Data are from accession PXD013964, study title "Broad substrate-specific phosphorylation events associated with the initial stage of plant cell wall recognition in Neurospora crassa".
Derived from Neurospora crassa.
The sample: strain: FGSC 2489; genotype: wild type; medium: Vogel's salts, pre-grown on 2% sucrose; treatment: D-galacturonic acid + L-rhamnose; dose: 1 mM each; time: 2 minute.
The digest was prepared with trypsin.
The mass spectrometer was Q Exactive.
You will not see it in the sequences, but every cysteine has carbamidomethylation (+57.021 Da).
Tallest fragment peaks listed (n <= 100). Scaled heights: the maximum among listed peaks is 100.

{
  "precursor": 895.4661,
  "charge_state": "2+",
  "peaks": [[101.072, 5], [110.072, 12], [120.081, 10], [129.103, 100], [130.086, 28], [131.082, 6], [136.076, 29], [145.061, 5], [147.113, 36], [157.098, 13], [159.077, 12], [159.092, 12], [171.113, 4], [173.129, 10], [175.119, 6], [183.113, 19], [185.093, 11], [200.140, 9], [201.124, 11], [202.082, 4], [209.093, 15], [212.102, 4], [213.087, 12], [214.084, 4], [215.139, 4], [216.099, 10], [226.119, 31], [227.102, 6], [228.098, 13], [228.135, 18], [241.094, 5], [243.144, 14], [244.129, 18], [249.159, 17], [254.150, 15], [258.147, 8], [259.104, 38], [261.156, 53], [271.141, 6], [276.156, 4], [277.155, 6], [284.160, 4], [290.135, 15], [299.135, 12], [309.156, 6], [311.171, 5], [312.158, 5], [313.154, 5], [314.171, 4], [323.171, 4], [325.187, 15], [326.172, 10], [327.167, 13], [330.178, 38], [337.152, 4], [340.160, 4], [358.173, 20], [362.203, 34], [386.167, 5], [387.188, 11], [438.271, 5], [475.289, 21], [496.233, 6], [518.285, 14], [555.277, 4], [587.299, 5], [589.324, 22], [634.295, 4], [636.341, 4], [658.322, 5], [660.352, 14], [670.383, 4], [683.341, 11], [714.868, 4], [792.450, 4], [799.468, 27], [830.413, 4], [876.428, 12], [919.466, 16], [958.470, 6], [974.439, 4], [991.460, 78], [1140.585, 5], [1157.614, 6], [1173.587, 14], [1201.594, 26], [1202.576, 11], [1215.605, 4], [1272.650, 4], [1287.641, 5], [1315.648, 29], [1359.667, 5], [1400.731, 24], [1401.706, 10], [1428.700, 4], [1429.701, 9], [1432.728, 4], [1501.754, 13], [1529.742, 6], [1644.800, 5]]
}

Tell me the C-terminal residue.
Lysine, K.

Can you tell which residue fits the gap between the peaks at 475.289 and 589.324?
gap=114.035; residue=asparagine (N); residue mass=114.043

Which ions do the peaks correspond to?
immonium Q at 101.072 | immonium F at 120.081 | y1-H2O at 129.103 | y1-NH3 at 130.086 | b2 at 145.061 | y1 at 147.113 | b3 at 202.082 | b4-H2O at 241.094 | y2-H2O at 243.144 | y2-NH3 at 244.129 | b4 at 259.104 | y2 at 261.156 | internal GGGV at 271.141 | internal PLN at 325.187 | internal DPL at 326.172 | a5 at 330.178 | b5-H2O at 340.160 | b5 at 358.173 | y3 at 362.203 | internal PLNL at 438.271 | y4 at 475.289 | b10^2 at 496.233 | y5 at 589.324 | b13^2 at 658.322 | b14^2 at 714.868 | y7 at 799.468 | b9 at 876.428 | b10-NH3 at 974.439 | b10 at 991.460 | y10-NH3 at 1140.585 | y10 at 1157.614 | b12 at 1201.594 | a13 at 1287.641 | b13 at 1315.648

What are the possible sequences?
  SGGGVQFSRDPLNLTNK: almost certain, 99%